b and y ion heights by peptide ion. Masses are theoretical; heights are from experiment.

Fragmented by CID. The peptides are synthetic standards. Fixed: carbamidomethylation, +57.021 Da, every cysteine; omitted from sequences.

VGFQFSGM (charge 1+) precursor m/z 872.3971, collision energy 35
304.166	7	b(3)+
432.224	47	b(4)+
441.180	15	y(4)+
569.239	26	y(5)+
579.293	100	b(5)+
666.325	49	b(6)+
716.307	28	y(6)+
723.346	81	b(7)+
773.329	31	y(7)+

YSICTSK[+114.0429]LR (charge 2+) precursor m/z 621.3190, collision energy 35
175.119	2	y(1)+
251.103	9	b(2)+
288.203	18	y(2)+
359.714	1	y(5)++
364.187	5	b(3)+
439.729	20	y(6)++
496.271	100	y(7)++
524.217	11	b(4)+
530.341	23	y(3)+
534.263	4	b(8)++
539.787	22	y(8)++
617.373	9	y(4)+
712.297	1	b(6)+
718.421	72	y(5)+
878.451	99	y(6)+
954.435	10	b(7)+
991.535	17	y(7)+
1067.519	12	b(8)+
1078.567	3	y(8)+

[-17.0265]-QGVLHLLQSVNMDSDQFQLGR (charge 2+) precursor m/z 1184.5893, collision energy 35
345.224	2	y(3)+
473.283	5	y(4)+
518.272	83	b(5)+
620.352	9	y(5)+
631.356	72	b(6)+
744.440	50	b(7)+
748.410	67	y(6)+
863.437	9	y(7)+
872.499	55	b(8)+
874.917	5	b(16)++
950.469	100	y(8)+
959.531	11	b(9)+
994.486	38	y(17)++
1012.481	3	b(18)++
1051.028	11	y(18)++
1058.599	8	b(10)+
1065.496	35	y(9)+
1100.563	2	y(19)++
1129.073	1	y(20)++
1172.642	10	b(11)+
1196.536	20	y(10)+
1303.683	19	b(12)+
1310.579	81	y(11)+
1409.648	29	y(12)+
1418.710	45	b(13)+
1496.680	87	y(13)+
1505.742	3	b(14)+
1620.769	30	b(15)+
1624.738	34	y(14)+
1737.823	57	y(15)+
1748.827	6	b(16)+
1850.906	26	y(16)+
1895.896	5	b(17)+
1987.965	2	y(17)+

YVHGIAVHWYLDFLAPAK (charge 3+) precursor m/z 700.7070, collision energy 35
315.203	6	y(3)+
386.240	4	y(4)+
400.198	5	b(3)+
439.238	6	b(8)++
499.324	1	y(5)+
532.277	8	b(9)++
570.303	2	b(5)+
612.327	2	y(10)++
613.809	100	b(10)++
641.341	1	b(6)+
646.392	9	y(6)+
670.351	6	b(11)++
680.856	5	y(11)++
727.864	8	b(12)++
730.390	1	y(12)++
740.409	4	b(7)+
761.419	7	y(7)+
765.909	4	y(13)++
801.399	6	b(13)++
822.451	4	y(14)++
850.962	28	y(15)++
857.941	7	b(14)++
874.503	9	y(8)+
877.468	5	b(8)+
893.459	10	b(15)++
919.491	25	y(16)++
1037.567	11	y(9)+
1223.646	5	y(10)+

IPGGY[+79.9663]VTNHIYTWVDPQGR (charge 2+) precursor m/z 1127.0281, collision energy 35
457.252	100	y(4)+
510.221	1	b(9)++
572.279	7	y(5)+
617.814	2	y(10)++
667.285	5	b(6)+
671.347	6	y(6)+
698.818	1	b(12)++
793.889	1	y(13)++
841.392	2	b(14)++
843.423	2	y(14)++
857.426	14	y(7)+
882.376	10	b(8)+
947.432	2	b(16)++
958.474	30	y(8)+
964.938	2	y(15)++
993.449	7	y(16)++
1011.461	5	b(17)++
1019.435	11	b(9)+
1021.960	84	y(17)++
1039.972	2	b(18)++
1070.486	24	y(18)++
1121.537	2	y(9)+
1132.519	2	b(10)+
1234.621	13	y(10)+
1295.582	21	b(11)+
1371.680	13	y(11)+
1396.630	3	b(12)+
1485.723	8	y(12)+
1582.709	5	b(13)+
1586.771	36	y(13)+
1681.777	12	b(14)+
1685.839	5	y(14)+
1796.804	72	b(15)+

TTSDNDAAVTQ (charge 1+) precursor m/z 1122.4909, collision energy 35
405.162	1	b(4)+
418.230	5	y(4)+
489.267	7	y(5)+
519.205	2	b(5)+
604.294	5	y(6)+
634.231	12	b(6)+
705.269	6	b(7)+
718.337	4	y(7)+
776.306	27	b(8)+
833.364	2	y(8)+
875.374	100	b(9)+
920.396	9	y(9)+
976.422	56	b(10)+
1021.443	1	y(10)+

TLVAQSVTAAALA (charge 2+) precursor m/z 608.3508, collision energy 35
203.139	12	y(2)+
274.176	18	y(3)+
345.213	9	y(4)+
385.245	15	b(4)+
416.250	15	y(5)+
513.303	33	b(5)+
517.298	94	y(6)+
600.335	24	b(6)+
699.404	82	b(7)+
703.398	27	y(8)+
800.451	15	b(8)+
831.457	18	y(9)+
871.488	15	b(9)+
942.525	55	b(10)+
1013.563	100	b(11)+

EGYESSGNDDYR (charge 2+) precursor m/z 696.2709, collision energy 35
338.182	39	y(2)+
350.135	7	b(3)+
370.154	5	y(6)++
413.670	3	y(7)++
453.209	12	y(3)+
457.186	3	y(8)++
479.177	18	b(4)+
521.707	3	y(9)++
566.209	12	b(5)+
568.236	29	y(4)+
603.239	26	y(10)++
631.750	13	y(11)++
653.241	9	b(6)+
682.279	32	y(5)+
710.263	5	b(7)+
739.301	61	y(6)+
824.306	3	b(8)+
826.333	69	y(7)+
913.365	100	y(8)+
939.333	6	b(9)+
1042.407	23	y(9)+
1054.360	20	b(10)+
1205.471	2	y(10)+
1217.423	4	b(11)+
1262.492	6	y(11)+

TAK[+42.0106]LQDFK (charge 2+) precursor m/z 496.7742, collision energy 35
147.113	3	y(1)+
173.092	14	b(2)+
294.181	64	y(2)+
325.679	3	y(5)++
343.198	48	b(3)+
409.208	28	y(3)+
410.732	100	y(6)++
446.250	15	y(7)++
456.282	24	b(4)+
537.267	40	y(4)+
584.340	9	b(5)+
650.351	95	y(5)+
699.367	46	b(6)+
820.456	89	y(6)+
846.436	7	b(7)+
891.493	2	y(7)+

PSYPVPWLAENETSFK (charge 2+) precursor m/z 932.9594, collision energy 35
348.155	4	b(3)+
445.208	3	b(4)+
482.261	2	y(4)+
544.277	15	b(5)+
661.325	14	y(11)++
710.859	1	y(12)++
725.346	4	y(6)+
759.385	9	y(13)++
827.409	3	b(7)+
840.917	31	y(14)++
854.389	5	y(7)+
884.433	2	y(15)++
925.426	10	y(8)+
940.493	1	b(8)+
1011.530	2	b(9)+
1038.510	9	y(9)+
1140.572	2	b(10)+
1224.589	3	y(10)+
1321.642	100	y(11)+
1383.658	2	b(12)+
1420.711	3	y(12)+
1517.763	41	y(13)+

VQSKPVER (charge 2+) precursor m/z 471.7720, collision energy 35
175.119	25	y(1)+
228.134	34	b(2)+
304.162	2	y(2)+
315.166	12	b(3)+
358.208	7	y(6)++
384.716	3	b(7)++
403.230	1	y(3)+
422.238	17	y(7)++
443.261	3	b(4)+
500.283	72	y(4)+
628.378	13	y(5)+
715.410	100	y(6)+
768.425	20	b(7)+

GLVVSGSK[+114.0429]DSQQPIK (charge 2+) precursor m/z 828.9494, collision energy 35
270.181	17	b(3)+
357.250	70	y(3)+
369.250	10	b(4)+
456.282	15	b(5)+
485.308	16	y(4)+
513.303	2	b(6)+
529.285	7	y(8)++
572.801	9	y(9)++
600.335	7	b(7)+
601.312	13	y(10)++
613.367	9	y(5)+
644.828	56	y(11)++
650.828	2	b(12)++
694.362	80	y(12)++
699.355	3	b(13)++
700.399	42	y(6)+
743.897	31	y(13)++
755.897	11	b(14)++
800.439	15	y(14)++
815.426	41	y(7)+
842.473	7	b(8)+
957.500	24	b(9)+
1044.532	4	b(10)+
1057.564	21	y(8)+
1144.596	23	y(9)+
1172.591	25	b(11)+
1201.617	81	y(10)+
1288.649	100	y(11)+
1300.649	73	b(12)+
1387.718	23	y(12)+
1397.702	2	b(13)+
1510.786	15	b(14)+